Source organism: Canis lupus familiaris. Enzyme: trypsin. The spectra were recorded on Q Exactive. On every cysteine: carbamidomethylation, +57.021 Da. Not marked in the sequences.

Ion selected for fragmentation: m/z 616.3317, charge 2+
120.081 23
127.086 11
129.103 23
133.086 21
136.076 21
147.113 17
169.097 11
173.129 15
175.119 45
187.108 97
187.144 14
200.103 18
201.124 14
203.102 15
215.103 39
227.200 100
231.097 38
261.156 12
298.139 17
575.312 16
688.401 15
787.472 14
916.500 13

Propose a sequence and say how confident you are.
- DVTEVINSLNK (99%)

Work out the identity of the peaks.
147.11 [y1] | 261.16 [y2] | 575.31 [y5] | 688.40 [y6] | 787.47 [y7] | 215.10 [b2] | 129.10 [y1-18] | 298.14 [b3-18] | 187.11 [a2]

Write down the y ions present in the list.
y1, y2, y5, y6 and y7.

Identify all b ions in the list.
b2.